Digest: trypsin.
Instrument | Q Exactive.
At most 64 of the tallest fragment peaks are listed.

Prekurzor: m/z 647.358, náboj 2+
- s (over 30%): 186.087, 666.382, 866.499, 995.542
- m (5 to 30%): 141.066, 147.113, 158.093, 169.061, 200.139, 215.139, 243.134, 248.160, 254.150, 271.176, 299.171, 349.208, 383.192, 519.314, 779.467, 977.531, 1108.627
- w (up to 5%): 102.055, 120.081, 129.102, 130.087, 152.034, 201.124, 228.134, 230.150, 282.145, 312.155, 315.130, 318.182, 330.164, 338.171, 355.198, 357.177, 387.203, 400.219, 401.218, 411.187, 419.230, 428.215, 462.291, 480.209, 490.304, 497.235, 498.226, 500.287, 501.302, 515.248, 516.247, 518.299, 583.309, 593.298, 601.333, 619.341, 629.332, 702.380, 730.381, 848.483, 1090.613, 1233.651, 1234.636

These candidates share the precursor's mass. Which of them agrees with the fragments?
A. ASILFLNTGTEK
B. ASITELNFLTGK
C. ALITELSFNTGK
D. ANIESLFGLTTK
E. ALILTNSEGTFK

Candidate D, ANIESLFGLTTK. How many b and y ions match? 1 for A, 1 for B, 2 for C, 14 for D and 1 for E.

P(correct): 99%
Matched peaks: y(1) = 147.113, y(2) = 248.160, y(3) = 349.208, y(4) = 462.291, y(5) = 519.314, y(6) = 666.382, y(7) = 779.467, y(8) = 866.499, y(9) = 995.542, y(10) = 1108.627, b(2) = 186.087, b(3) = 299.171, b(4) = 428.215, b(5) = 515.248, y(1)-H2O = 129.102, y(1)-NH3 = 130.087, y(2)-H2O = 230.150, y(5)-H2O = 501.302, y(8)-H2O = 848.483, y(9)-H2O = 977.531, y(10)-H2O = 1090.613, b(2)-NH3 = 169.061, b(3)-NH3 = 282.145, b(4)-NH3 = 411.187, b(5)-H2O = 497.235, a(2) = 158.093, a(3) = 271.176, a(4) = 400.219, internal NI-CO = 200.139, internal SL = 201.124, internal LT = 215.139, internal NI = 228.134, internal IE = 243.134, internal IES-H2O = 312.155, internal LFG = 318.182, internal IES = 330.164, internal NIE = 357.177, internal FGLT = 419.230, Imm-E = 102.055, Imm-F = 120.081